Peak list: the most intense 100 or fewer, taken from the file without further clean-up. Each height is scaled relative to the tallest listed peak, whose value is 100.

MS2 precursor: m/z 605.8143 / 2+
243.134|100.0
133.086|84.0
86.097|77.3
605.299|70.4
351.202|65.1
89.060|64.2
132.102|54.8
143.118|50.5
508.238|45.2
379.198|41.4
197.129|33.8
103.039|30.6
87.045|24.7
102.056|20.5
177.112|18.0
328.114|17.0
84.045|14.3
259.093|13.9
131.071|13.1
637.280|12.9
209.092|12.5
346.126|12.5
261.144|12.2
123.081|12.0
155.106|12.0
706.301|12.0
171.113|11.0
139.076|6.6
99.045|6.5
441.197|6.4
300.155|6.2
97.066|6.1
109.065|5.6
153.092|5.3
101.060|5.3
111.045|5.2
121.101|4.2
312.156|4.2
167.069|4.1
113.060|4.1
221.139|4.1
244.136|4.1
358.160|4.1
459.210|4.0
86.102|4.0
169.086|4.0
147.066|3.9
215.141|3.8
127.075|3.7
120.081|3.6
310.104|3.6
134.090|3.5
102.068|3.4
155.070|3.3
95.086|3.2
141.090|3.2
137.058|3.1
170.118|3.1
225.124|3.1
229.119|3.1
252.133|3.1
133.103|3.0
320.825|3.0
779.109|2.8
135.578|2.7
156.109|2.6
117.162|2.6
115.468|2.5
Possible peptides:
1. [Gln->pyro-Glu]-QPAVEESLIEL (prob. 99%)
Mods: cyclisation to pyroglutamate on the N-terminus | Elemental formula: C54H87N11O20 | Backbone bonds with an ion: 6 of 10 | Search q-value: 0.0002
Fragment annotation:
  84.045 a1
  86.097 imm L/I
  102.056 imm E
  132.102 y1
  209.092 b2
  243.134 y2-H2O
  244.136 y2-H2O iso1
  252.133 a3
  261.144 y2
  300.155 internal-AVE
  328.114 internal-EES-H2O
  346.126 internal-EES
  351.202 a4
  358.160 internal-VEE
  379.198 b4
  459.210 internal-EESL
  508.238 b5
  637.280 b6
  706.301 b7-H2O

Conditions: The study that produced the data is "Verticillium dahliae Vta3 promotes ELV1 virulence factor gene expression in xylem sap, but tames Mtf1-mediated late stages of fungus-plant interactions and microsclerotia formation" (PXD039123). In terms of species, the sample is from Verticillium dahliae JR2. Sample conditions: strain: JR2; material: mycelium; medium: potato dextrose medium; time: 5 days growth; extract: GFP-Trap pull-down eluate. Enzyme used for proteolysis: trypsin. What were the spectra measured on? Q Exactive HF. Peaks come from MaxQuant's processed lists, in which most multiply charged fragments are given as 1+.